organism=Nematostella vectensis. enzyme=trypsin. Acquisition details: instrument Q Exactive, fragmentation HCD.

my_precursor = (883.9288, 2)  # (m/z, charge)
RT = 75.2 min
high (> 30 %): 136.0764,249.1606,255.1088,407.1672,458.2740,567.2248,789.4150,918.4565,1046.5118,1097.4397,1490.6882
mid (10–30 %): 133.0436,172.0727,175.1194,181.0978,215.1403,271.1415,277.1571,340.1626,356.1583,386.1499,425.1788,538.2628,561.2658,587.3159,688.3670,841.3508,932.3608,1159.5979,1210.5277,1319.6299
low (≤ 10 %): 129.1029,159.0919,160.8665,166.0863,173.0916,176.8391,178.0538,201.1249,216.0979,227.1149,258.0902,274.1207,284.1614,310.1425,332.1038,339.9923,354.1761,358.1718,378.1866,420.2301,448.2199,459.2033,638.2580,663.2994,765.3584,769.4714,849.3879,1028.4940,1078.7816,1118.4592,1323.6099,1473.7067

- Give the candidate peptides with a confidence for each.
  * YLGNC[Carbamidomethyl]LQETTEPSVR (almost certain, 99%)

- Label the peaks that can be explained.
  imm. C(cam) at 133.04, imm. Y at 136.08, internal GN at 172.07, y1 at 175.12, a2 at 249.16, internal C[Carbamidomethyl]L at 274.12, b2 at 277.16, internal PSV at 284.16, internal GNC[Carbamidomethyl] at 332.10, b4 at 448.22, y4 at 458.27, y5 at 587.32, y6 at 688.37, y7 at 789.42, b7 at 849.39, y8 at 918.46, y9-H2O at 1028.49, y9 at 1046.51, y10 at 1159.60, y11 at 1319.63, y13 at 1490.69

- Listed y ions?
  y1, y4, y5, y6, y7, y8, y9, y10, y11 and y13.

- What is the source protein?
  Uncharacterized protein (NEMVEDRAFT_v1g247512, A7SUN8), residues 176 to 190.

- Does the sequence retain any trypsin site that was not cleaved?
  None present.

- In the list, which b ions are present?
  b2, b4 and b7.